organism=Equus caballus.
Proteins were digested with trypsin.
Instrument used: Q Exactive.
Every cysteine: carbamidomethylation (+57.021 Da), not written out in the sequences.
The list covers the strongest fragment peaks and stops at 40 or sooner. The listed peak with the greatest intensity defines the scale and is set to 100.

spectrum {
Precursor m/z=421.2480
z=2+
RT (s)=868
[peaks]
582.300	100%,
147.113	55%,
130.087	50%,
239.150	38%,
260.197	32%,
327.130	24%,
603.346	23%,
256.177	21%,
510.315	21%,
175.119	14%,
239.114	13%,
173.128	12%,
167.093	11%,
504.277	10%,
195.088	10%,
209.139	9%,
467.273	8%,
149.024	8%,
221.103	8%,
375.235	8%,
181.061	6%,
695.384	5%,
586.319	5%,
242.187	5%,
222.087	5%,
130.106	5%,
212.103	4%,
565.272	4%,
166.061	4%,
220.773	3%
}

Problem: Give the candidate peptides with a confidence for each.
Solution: VRPNDLK, 95%

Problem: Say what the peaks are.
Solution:
147.113  y1
260.197  y2
586.319  y5
256.177  b2
467.273  b4
582.300  b5
695.384  b6
130.087  y1-NH3
242.187  y2-H2O
239.150  b2-NH3
565.272  b5-NH3
212.103  internal PN
327.130  internal PND

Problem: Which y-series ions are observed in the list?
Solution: y1, y2 and y5.